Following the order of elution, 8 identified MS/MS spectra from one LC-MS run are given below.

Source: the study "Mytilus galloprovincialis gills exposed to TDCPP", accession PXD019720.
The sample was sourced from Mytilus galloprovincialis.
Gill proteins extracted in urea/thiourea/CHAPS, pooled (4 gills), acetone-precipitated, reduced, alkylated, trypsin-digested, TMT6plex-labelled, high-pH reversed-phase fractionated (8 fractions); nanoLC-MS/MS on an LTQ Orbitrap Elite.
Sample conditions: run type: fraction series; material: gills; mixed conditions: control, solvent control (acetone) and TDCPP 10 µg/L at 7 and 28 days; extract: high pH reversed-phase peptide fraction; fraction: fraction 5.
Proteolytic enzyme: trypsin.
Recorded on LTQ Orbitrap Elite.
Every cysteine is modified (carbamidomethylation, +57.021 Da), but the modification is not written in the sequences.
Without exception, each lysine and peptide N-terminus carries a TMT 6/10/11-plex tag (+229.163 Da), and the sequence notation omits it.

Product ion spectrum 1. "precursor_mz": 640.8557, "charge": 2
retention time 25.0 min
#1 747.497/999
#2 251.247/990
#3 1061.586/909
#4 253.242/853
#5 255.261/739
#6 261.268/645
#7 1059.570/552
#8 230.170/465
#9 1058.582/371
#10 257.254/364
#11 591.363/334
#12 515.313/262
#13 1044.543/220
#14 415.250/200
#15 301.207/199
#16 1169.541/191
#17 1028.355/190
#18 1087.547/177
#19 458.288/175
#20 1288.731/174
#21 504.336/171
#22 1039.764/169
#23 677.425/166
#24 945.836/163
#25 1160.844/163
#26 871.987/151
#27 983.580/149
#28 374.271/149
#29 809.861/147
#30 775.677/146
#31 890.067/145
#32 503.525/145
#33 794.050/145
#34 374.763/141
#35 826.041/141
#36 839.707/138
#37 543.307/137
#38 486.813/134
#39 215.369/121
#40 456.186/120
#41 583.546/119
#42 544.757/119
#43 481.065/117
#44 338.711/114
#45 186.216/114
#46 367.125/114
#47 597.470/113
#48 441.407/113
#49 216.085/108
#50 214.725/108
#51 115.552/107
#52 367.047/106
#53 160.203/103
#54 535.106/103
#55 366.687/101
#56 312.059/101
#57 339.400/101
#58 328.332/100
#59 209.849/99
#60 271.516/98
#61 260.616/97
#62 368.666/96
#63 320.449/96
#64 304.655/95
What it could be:
1) ANQM[+15.9949]SQK (confidence 90%)
Mods: oxidation on M4; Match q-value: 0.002; Protein match: Cilia- and flagella-associated protein 45 (MGAL_10B036346, A0A8B6EZW6); Protein positions: 435-441
Fragment matches: {"230.17": "cleaved tag", "301.21": "b1", "415.25": "b2", "504.34": "y2", "515.31": "a3", "543.31": "b3", "591.36": "y3"}

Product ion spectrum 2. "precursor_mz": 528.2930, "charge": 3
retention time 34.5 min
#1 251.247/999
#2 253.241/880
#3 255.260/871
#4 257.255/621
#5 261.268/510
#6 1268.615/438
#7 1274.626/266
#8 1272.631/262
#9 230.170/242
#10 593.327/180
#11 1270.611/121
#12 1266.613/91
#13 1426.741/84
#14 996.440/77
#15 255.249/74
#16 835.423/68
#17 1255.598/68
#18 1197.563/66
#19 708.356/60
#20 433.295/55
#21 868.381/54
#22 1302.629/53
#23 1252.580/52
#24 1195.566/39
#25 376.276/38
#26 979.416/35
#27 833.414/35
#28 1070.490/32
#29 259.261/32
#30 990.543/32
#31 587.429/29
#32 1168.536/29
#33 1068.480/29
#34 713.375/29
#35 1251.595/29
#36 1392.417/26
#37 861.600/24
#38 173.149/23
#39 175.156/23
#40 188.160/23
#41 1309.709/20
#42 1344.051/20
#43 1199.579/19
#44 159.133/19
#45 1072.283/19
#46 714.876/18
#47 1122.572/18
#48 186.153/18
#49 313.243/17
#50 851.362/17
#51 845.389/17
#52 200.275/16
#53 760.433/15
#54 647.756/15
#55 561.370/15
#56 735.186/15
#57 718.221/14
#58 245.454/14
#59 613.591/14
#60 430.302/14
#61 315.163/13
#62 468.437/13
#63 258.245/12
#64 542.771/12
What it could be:
1) KQCDCGK (confidence 90%)
Mods: only the fixed ones; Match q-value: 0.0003; Protein match: Cytochrome c oxidase subunit 5b (MGAL_10B081062, A0A8B6G2D2); Protein positions: 165-171
Fragment matches: {"230.17": "cleaved tag", "376.28": "y1", "433.30": "y2", "587.43": "b1", "593.33": "y3", "708.36": "y4", "851.36": "y5-NH3", "868.38": "y5", "979.42": "y6-NH3", "990.54": "b4", "996.44": "y6"}

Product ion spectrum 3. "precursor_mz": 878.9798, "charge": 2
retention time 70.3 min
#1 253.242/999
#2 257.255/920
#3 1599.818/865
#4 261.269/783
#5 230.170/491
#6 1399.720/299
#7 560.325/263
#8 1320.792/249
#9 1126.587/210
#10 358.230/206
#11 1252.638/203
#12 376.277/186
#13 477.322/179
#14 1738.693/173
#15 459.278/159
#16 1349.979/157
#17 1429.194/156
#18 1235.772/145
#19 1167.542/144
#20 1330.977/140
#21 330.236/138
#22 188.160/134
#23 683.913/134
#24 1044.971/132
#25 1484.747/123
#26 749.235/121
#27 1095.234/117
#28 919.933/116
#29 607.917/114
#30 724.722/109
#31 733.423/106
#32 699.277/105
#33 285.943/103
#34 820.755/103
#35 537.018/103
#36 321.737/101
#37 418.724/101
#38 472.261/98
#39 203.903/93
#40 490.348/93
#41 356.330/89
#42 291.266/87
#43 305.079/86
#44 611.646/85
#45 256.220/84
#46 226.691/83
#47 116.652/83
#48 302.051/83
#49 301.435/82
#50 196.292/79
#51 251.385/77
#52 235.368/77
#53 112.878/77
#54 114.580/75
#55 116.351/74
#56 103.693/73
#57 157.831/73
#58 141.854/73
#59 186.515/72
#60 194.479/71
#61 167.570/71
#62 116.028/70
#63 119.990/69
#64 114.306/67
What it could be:
1) QTTATCTSSLTK (confidence 99%)
Mods: only the fixed ones; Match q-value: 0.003; Protein match: Uncharacterized protein (MGAL_10B084488, A0A8B6G2Q0); Protein positions: 89-100
Fragment matches: {"230.17": "cleaved tag", "330.24": "a1", "358.23": "b1", "376.28": "y1", "459.28": "b2", "477.32": "y2", "560.33": "b3", "1126.59": "y8", "1167.54": "b9", "1399.72": "y11"}

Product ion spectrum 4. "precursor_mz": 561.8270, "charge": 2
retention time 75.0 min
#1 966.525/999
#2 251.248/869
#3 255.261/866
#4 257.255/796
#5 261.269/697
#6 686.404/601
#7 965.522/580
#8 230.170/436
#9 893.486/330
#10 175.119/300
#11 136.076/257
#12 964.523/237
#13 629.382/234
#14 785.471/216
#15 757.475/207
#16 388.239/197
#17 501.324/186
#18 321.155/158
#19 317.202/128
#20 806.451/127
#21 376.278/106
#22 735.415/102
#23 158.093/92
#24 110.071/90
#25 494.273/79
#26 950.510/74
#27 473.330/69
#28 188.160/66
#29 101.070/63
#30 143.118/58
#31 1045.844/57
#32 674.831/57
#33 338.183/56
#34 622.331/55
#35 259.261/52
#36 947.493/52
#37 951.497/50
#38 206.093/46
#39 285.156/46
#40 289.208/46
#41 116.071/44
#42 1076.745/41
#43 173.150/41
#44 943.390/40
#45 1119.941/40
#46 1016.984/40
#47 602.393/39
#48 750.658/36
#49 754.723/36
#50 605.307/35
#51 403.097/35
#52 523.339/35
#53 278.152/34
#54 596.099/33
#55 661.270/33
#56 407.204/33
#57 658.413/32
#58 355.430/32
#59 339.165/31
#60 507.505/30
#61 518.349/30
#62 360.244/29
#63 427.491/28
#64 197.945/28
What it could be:
1) SALQGVYR (confidence 99%)
Mods: only the fixed ones; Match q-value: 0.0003; Protein match: Complex III subunit 9 (MGAL_10B076108, A0A8B6EBH9); Protein positions: 2-9
Fragment matches: {"101.07": "immonium Q", "136.08": "immonium Y", "158.09": "y1-NH3", "175.12": "y1", "230.17": "cleaved tag", "285.16": "internal-QGV", "289.21": "a1", "317.20": "b1", "321.16": "y2-NH3", "338.18": "y2", "360.24": "a2", "388.24": "b2", "473.33": "a3", "494.27": "y4", "501.32": "b3", "605.31": "y5-NH3", "622.33": "y5", "629.38": "b4", "658.41": "a5", "686.40": "b5", "735.42": "y6", "757.48": "a6", "785.47": "b6", "806.45": "y7"}

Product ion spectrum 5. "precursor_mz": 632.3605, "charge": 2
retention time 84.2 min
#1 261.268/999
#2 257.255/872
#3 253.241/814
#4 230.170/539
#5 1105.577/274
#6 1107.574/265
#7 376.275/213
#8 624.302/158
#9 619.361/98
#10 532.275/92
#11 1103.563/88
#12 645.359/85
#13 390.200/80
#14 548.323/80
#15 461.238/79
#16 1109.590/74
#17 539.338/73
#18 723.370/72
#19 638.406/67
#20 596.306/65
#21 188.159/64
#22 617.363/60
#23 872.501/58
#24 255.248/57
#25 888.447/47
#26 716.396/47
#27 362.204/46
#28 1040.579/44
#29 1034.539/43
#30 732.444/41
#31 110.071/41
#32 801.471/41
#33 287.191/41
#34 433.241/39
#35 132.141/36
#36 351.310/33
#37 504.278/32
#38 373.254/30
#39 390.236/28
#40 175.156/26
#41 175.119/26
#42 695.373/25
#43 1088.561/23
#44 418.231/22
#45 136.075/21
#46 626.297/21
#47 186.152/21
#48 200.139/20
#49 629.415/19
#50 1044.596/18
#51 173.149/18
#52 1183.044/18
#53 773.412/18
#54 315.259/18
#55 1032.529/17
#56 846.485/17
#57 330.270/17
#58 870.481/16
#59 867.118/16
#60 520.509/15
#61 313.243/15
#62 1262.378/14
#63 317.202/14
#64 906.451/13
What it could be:
1) GMNIAGDK (confidence 90%)
Mods: only the fixed ones; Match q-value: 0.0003; Protein match: YTH domain-containing family protein (MGAL_10B069237, A0A8B6H3F8); Protein positions: 168-175
Fragment matches: {"230.17": "cleaved tag", "287.19": "b1", "376.28": "y1", "390.24": "a2", "418.23": "b2", "504.28": "a3", "532.28": "b3", "548.32": "y3", "617.36": "a4", "619.36": "y4", "645.36": "b4", "716.40": "b5", "732.44": "y5", "773.41": "b6", "846.49": "y6", "888.45": "b7"}

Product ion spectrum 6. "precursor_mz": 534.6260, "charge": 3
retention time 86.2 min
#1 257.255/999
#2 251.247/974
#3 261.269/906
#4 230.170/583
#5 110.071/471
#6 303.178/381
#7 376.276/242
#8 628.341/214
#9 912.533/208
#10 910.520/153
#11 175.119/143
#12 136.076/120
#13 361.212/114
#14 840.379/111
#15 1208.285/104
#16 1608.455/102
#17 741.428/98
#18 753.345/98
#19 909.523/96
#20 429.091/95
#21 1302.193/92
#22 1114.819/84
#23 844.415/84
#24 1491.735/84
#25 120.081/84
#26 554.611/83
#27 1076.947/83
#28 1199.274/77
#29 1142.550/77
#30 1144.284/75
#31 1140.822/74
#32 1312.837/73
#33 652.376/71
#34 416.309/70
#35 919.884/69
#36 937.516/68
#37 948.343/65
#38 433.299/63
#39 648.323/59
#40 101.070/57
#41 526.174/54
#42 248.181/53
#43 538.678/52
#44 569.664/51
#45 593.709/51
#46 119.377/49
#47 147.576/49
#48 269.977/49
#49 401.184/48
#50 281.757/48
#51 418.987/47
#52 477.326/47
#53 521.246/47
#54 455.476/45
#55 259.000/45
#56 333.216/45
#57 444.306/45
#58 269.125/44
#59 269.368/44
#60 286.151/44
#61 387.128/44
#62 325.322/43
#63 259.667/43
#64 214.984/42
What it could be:
1) MTADGRLPIDQR (confidence 90%)
Mods: only the fixed ones; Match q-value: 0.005; Protein match: Solute carrier family 25 (Mitochondrial oxoglutarate transporter), member 11 (MGAL_10B026919, A0A8B6HFA9); Protein positions: 46-57
Fragment matches: {"101.07": "immonium Q", "175.12": "y1", "230.17": "cleaved tag", "286.15": "y2-NH3", "303.18": "y2", "333.22": "a1", "361.21": "b1", "628.34": "y5", "648.32": "b4", "741.43": "y6", "844.42": "b6-NH3", "937.52": "y8-NH3"}

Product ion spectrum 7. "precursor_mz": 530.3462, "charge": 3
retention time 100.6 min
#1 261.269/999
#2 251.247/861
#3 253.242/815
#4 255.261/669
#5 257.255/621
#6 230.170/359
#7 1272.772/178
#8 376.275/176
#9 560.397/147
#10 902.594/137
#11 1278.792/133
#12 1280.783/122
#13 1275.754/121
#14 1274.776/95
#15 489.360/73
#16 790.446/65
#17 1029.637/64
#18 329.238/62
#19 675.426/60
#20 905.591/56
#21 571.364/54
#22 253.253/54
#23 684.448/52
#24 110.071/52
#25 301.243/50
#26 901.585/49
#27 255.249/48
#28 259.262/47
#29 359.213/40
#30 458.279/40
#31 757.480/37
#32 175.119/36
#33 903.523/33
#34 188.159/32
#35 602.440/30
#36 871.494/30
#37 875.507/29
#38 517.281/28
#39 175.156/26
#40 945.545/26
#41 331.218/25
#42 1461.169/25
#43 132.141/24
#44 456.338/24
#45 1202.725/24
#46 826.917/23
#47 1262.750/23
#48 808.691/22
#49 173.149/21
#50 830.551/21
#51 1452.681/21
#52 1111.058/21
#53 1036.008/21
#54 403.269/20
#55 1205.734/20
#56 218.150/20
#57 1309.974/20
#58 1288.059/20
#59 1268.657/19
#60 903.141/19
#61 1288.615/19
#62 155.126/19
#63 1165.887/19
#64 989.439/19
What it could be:
1) VKIDDALK (confidence 90%)
Mods: only the fixed ones; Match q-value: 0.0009
Fragment matches: {"230.17": "cleaved tag", "301.24": "a1", "329.24": "b1", "376.28": "y1", "489.36": "y2", "560.40": "y3", "675.43": "y4", "790.45": "y5", "903.52": "y6", "1029.64": "b5"}

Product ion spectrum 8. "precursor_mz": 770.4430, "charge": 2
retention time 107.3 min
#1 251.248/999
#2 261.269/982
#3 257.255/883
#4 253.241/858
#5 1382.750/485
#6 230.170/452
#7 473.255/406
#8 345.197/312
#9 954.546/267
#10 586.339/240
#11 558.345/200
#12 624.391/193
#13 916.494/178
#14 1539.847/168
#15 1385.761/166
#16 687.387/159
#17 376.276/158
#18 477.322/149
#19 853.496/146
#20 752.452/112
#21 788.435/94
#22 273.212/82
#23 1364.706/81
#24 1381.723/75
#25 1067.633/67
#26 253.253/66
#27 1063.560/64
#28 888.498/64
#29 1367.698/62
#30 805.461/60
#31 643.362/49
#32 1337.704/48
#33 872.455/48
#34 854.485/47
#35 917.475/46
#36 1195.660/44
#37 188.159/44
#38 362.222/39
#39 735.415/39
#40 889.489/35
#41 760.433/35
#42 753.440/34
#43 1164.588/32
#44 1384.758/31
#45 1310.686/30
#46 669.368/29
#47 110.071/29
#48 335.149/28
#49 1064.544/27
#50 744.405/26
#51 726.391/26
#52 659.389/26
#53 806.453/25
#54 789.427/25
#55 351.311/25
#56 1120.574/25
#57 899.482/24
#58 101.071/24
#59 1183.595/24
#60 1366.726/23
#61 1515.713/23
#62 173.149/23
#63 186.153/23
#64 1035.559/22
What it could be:
1) DQITTQFTK (confidence 99%)
Mods: only the fixed ones; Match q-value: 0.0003
Fragment matches: {"101.07": "immonium Q", "230.17": "cleaved tag", "345.20": "b1", "376.28": "y1", "473.26": "b2", "477.32": "y2", "558.35": "a3", "586.34": "b3", "624.39": "y3", "659.39": "a4", "687.39": "b4", "752.45": "y4", "788.44": "b5", "853.50": "y5", "888.50": "a6", "916.49": "b6", "954.55": "y6", "1035.56": "a7", "1063.56": "b7", "1067.63": "y7"}